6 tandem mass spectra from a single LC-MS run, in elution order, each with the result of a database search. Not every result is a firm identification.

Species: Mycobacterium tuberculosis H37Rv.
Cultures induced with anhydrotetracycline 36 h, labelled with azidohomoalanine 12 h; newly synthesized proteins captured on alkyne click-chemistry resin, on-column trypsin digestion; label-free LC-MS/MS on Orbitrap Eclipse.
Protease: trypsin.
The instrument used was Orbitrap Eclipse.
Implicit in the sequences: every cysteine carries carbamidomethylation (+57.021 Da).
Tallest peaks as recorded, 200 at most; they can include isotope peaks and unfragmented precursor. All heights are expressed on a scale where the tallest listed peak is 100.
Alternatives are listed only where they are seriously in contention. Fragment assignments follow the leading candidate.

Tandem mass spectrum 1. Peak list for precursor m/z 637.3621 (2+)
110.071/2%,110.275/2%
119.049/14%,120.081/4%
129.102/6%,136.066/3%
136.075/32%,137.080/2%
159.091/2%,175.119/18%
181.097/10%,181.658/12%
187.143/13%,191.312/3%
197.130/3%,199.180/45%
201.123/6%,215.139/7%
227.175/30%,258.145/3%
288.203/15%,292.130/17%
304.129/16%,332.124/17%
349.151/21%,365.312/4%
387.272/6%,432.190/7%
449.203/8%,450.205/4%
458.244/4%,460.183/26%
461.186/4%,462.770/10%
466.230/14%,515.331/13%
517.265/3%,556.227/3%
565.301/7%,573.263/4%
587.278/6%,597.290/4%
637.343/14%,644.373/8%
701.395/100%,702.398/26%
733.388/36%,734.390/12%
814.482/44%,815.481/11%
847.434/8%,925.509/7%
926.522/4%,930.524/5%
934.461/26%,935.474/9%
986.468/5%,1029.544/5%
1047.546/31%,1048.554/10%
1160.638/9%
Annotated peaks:
y3	466.23
y4	565.30
y6	733.39
y7	847.43
y8	934.46
y9	1047.55
y10	1160.64
b2	227.18
y1-H2O	129.10
y2-H2O	258.15
y3-NH3	449.20
y9-H2O	1029.54
a2	199.18
PAVW(kyn) internal	458.24
W immonium	159.09
y3-NH3+i	450.21
y6+i	734.39
y9+i	1048.55
Possible sequences:
1. ILLSNPAVW(kyn)EK (0.90)
Calculated mass: 1272.7078 Da | Error: +1.5 ppm | Bond coverage: 7 of 10 | Measured neutral mass: 1272.710 Da | Residues the ladder does not order: P6-A7, W9-K11

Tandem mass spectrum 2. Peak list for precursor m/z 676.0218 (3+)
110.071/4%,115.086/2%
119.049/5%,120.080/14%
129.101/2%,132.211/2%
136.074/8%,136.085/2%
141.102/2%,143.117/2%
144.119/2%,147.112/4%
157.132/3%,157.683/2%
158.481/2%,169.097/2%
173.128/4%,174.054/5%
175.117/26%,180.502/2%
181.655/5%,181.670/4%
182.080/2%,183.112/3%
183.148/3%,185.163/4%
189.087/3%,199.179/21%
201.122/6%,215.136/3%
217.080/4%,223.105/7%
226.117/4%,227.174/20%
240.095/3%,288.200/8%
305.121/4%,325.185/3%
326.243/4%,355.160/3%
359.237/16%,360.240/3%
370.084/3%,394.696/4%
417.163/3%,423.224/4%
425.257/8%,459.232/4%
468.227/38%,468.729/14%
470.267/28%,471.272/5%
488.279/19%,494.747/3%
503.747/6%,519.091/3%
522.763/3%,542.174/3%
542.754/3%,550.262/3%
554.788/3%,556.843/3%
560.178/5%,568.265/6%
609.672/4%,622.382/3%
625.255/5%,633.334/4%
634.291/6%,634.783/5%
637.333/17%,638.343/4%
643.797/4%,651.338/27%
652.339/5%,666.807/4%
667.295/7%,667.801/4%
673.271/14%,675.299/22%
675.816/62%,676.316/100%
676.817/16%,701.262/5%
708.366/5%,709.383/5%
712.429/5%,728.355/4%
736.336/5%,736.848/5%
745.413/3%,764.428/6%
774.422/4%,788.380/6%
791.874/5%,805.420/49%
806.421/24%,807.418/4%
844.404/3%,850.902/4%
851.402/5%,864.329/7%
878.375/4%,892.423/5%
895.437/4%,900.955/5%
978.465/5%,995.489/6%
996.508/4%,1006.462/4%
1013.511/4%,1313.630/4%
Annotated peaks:
y1	175.12
y2	288.20
y3	425.26
y5	637.33
y6	708.37
y7	805.42
y8	995.49
y11	1313.63
y13^2	736.34
y15^2	850.90
b2	227.17
b3	326.24
y7-NH3^2	394.70
y8-NH3	978.47
y14-NH3^2	791.87
b10-H2O	1013.51
a2	199.18
H immonium	110.07
F immonium	120.08
y7+i	806.42
y7+2i	807.42
y15^2+i	851.40
Possible sequences:
1. ILVTQGTGFNW(kyn)PAPDHLR (0.90)
Calculated mass: 2025.0432 Da | Error: +0.2 ppm | Bond coverage: 11 of 17 | Protein: Alanine aminotransferase (aspC, P9WQ91) | Location: 386-403 | Measured neutral mass: 2025.044 Da | Residues the ladder does not order: T4-Q5, G6-T7, G8-N10, P14-D15

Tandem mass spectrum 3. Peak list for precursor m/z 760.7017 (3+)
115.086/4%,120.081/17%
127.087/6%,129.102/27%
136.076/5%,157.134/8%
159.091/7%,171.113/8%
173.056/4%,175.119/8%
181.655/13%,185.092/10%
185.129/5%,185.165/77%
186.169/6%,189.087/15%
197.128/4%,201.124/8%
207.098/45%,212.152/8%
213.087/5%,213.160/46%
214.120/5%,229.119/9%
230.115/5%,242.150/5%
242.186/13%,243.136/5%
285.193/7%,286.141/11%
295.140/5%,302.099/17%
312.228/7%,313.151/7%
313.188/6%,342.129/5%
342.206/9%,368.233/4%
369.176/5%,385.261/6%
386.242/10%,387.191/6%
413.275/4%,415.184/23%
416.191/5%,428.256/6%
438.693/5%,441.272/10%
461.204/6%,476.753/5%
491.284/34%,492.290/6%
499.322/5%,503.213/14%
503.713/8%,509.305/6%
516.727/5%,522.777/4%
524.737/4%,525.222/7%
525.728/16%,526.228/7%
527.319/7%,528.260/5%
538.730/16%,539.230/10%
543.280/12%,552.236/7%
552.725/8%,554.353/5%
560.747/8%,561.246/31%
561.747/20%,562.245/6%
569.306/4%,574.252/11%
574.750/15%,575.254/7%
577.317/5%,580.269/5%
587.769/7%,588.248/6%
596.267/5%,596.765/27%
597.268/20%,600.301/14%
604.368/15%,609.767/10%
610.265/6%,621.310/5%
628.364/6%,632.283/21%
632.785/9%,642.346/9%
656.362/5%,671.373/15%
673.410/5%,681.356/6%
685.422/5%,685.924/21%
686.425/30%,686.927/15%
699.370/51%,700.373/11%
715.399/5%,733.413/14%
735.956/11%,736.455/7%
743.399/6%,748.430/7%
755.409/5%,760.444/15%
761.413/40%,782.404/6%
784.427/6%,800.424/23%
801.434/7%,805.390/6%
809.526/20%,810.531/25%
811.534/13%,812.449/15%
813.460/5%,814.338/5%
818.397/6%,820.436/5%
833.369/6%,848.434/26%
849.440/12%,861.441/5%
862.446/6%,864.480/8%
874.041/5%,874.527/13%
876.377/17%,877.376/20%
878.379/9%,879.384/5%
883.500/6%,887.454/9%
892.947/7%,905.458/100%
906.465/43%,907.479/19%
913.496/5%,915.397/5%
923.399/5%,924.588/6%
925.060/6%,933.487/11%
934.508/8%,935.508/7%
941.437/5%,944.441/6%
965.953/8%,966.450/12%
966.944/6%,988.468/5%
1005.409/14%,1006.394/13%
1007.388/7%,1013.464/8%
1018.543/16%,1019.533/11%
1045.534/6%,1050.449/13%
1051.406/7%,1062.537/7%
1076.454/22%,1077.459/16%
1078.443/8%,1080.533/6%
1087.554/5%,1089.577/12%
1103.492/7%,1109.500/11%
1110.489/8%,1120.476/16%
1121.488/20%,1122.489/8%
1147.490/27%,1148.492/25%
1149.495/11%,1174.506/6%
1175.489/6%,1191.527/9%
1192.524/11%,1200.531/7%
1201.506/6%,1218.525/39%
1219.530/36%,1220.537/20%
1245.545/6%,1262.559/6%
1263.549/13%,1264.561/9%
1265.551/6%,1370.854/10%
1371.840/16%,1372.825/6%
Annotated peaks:
y2	207.10
y5	491.28
y6	604.37
y7	733.41
y8	848.43
y9	905.46
y10	1018.54
y11	1089.58
b2	213.16
b3	312.23
b4	441.27
b5	554.35
b10	1120.48
b11	1191.53
b12	1262.56
y2-H2O	189.09
y7-H2O	715.40
y9-H2O	887.45
a2	185.17
a4	413.28
AAA internal	214.12
ALG internal	242.15
KGV internal	285.19
LGD internal	286.14
GDE internal	302.10
AALG internal	313.19
KGVT internal	386.24
LGDE internal	415.18
a2+i	186.17
y5+i	492.29
y8+i	849.44
y9+i	906.47
b10+i	1121.49
b10+2i	1122.49
b11+i	1192.52
Possible sequences:
1. LVVELTPDEAAALGDELKGVTS with an iron(III) ion in place of three protons (+52.911 Da) (unlocalised) (0.90)
Protein: Conserved protein (Rv1211, O05312) | Location: 54-75 | Measured neutral mass: 2279.083 Da

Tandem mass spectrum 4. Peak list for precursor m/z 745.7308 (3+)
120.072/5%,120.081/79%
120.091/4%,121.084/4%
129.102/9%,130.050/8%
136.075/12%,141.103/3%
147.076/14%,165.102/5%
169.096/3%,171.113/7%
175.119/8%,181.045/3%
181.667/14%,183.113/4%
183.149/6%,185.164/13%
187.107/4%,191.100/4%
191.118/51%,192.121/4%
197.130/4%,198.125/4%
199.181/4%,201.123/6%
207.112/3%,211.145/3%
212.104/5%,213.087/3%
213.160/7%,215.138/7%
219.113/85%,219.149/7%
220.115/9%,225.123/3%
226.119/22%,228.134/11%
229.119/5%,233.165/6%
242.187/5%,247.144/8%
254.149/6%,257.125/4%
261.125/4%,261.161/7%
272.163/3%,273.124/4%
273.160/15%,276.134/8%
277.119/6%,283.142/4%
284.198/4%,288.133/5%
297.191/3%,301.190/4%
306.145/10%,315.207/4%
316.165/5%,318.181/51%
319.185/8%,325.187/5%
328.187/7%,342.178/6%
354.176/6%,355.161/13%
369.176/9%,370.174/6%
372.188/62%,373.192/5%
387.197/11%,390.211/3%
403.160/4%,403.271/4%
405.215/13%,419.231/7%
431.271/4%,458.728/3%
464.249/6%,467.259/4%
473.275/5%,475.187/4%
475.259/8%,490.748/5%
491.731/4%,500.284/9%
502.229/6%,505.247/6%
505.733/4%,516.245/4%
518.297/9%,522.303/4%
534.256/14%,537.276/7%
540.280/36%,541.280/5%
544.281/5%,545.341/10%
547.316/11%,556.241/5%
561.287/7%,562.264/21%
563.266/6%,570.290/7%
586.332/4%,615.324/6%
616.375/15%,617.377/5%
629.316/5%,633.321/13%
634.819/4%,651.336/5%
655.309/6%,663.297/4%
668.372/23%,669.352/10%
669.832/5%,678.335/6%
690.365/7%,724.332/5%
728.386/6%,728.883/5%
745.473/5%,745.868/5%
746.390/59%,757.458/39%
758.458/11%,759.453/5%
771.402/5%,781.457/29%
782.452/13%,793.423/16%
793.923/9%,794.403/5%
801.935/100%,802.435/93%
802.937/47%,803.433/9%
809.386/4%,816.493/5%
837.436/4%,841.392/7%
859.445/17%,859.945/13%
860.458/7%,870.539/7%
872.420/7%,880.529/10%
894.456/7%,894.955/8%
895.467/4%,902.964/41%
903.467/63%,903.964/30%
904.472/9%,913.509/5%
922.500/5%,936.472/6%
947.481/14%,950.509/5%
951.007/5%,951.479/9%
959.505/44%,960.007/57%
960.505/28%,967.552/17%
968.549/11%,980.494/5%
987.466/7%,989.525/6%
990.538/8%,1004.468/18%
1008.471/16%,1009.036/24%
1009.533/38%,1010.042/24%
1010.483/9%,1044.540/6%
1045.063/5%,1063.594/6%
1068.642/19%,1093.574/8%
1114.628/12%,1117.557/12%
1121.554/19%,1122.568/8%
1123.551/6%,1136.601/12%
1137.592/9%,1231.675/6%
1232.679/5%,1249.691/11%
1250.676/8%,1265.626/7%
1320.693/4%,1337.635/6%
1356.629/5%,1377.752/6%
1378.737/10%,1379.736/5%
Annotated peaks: none made
Possible sequences: unidentified
Measured neutral mass: 2234.171 Da

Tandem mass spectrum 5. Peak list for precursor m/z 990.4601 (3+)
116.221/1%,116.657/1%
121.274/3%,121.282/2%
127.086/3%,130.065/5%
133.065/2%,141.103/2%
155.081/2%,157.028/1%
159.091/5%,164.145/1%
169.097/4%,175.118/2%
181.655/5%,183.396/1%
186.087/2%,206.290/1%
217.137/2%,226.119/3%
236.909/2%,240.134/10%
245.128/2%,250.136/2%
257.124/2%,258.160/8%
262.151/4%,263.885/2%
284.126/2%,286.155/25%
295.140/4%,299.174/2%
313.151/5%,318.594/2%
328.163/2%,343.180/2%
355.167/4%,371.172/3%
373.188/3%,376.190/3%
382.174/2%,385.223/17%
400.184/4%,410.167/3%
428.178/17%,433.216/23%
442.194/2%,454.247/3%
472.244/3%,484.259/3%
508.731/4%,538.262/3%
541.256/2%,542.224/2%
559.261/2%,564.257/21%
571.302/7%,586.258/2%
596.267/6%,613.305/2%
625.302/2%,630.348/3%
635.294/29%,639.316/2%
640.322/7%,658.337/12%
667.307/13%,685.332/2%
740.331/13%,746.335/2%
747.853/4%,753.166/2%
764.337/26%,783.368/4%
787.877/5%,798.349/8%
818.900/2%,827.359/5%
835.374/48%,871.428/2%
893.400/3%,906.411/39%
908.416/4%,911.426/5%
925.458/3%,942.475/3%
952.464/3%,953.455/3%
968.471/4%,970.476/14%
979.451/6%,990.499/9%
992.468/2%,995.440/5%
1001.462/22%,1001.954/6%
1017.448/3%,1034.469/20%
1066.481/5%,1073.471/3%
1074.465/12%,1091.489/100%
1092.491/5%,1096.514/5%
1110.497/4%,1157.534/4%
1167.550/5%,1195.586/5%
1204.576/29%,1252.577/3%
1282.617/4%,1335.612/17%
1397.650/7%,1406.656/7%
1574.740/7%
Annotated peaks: none made
Possible sequences: no reliable match
Measured neutral mass: 2968.358 Da

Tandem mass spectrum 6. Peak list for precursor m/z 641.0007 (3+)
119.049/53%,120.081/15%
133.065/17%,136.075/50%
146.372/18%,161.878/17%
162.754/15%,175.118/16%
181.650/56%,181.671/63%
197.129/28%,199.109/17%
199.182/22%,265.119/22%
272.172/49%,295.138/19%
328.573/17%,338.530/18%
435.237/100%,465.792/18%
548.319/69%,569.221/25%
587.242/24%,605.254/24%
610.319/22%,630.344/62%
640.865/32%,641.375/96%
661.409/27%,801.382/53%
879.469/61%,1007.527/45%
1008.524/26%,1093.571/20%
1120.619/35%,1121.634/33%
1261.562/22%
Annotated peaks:
y1	175.12
y2	272.17
y3	435.24
y4	548.32
y5	661.41
y6	879.47
y7	1007.53
y8	1120.62
b6	605.25
b8	801.38
b6-H2O	587.24
a2	265.12
PV internal	197.13
PT internal	199.11
Y immonium	136.08
y7+i	1008.52
Possible sequences:
1. YEGGPTPVLQW(diox)LLYPR (0.90)
Calculated mass: 1919.9781 Da | Error: +1.1 ppm | Bond coverage: 9 of 15 | Protein: Carboxylic ester hydrolase LipN (lipN, P95125) | Location: 235-250 | Measured neutral mass: 1919.980 Da | Residues the ladder does not order: Y1-T6, P7-V8